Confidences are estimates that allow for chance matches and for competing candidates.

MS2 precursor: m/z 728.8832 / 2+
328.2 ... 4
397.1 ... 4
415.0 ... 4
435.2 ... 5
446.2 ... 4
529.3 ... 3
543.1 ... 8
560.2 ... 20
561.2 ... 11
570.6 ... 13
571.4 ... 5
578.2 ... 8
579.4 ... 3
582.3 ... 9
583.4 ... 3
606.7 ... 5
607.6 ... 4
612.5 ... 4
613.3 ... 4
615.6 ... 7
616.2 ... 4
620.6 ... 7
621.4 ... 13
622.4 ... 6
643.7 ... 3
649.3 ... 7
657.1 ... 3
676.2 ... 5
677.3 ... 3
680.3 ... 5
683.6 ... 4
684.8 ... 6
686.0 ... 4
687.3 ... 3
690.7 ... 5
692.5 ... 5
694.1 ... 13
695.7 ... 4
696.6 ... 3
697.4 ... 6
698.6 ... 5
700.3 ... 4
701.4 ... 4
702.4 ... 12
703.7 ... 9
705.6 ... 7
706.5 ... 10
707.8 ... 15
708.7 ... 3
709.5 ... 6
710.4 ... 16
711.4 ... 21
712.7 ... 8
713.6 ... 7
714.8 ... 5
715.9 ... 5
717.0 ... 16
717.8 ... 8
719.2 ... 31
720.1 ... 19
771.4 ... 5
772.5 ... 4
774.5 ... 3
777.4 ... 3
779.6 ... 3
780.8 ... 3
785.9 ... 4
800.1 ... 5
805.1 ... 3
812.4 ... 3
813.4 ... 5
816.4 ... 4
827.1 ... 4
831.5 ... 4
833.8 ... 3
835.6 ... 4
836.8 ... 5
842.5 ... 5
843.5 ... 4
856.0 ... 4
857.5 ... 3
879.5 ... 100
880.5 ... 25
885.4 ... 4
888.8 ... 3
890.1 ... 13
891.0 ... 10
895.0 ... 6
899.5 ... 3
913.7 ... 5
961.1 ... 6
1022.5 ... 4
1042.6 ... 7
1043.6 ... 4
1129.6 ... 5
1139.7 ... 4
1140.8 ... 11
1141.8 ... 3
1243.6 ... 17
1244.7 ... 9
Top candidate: (+57.02)-GVNSYPSLFIFR, moderate
Peak identities:
y3 435.2
y4 582.3
y7 879.5
y8 1042.6
y9 1129.6
y10 1243.6
b3 328.2
b5 578.2
b9 1022.5
b4-H2O 397.1
b5-H2O 560.2
b5 isotope 579.4
y4 isotope 583.4
y7 isotope 880.5
y8 isotope 1043.6
y10 isotope 1244.7

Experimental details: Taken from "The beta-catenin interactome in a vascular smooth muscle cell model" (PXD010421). Sample organism: Rattus norvegicus. Sample details: strain: A10 (ATCC CRL-1476); material: aortic vascular smooth muscle cells; medium: high glucose DMEM with 10% fetal bovine serum; treatment: rabbit serum control pull-down; extract: immunoprecipitate eluate. Digest: trypsin. The instrument in this experiment was LTQ Orbitrap Elite; ions were fragmented by CID. The fragment scans are low resolution (about ±0.5 m/z).